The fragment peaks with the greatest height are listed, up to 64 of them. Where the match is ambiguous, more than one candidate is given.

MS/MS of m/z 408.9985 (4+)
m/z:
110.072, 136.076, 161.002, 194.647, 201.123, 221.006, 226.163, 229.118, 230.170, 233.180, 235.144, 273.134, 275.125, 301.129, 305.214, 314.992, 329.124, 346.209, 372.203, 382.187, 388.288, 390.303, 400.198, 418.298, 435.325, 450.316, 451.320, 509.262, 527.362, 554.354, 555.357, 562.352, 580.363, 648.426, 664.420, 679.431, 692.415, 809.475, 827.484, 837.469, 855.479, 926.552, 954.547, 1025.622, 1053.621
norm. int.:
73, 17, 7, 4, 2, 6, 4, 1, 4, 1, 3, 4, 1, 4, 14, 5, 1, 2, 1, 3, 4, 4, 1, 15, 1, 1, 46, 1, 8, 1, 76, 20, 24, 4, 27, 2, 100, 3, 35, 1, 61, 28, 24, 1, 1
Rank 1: [TMTpro]-IHHYVVEK[TMTpro]
Chance of being right: 99%
Mods: a TMTpro tag on the N-terminus and a TMTpro tag on K8
Elemental formula: C64[13C]14H123N15[15N]4O18
Share of listed intensity explained: 92%
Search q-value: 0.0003
Organism: Python bivittatus
Neutral mass: 1631.965 Da
Stretches of unproven order: none
Interpreted peaks: {"110.072": "immonium H", "136.076": "immonium Y", "201.123": "VE-CO internal", "226.163": "y1^2+", "229.118": "VE internal", "273.134": "HY-CO internal", "275.125": "HH internal", "301.129": "HY internal", "305.214": "whole tag", "390.303": "a1", "400.198": "HYV internal", "418.298": "b1", "451.320": "y1", "527.362": "a2", "555.357": "b2", "562.352": "y2-H2O", "580.363": "y2", "664.420": "a3", "679.431": "y3", "692.415": "b3", "827.484": "a4", "837.469": "b4-H2O", "855.479": "b4", "926.552": "a5", "954.547": "b5", "1025.622": "a6", "1053.621": "b6"}

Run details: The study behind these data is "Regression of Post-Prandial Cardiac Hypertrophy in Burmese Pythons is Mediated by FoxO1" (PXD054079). The sample was prepared from Python bivittatus. Sample conditions: material: heart ventricle tissue; mixed: pooled feeding timepoints (TMT multiplex). The enzyme used for digestion was trypsin. Instrument = Q Exactive HF-X. Fragment peaks have been charge-reduced to 1+ wherever their charge could be determined.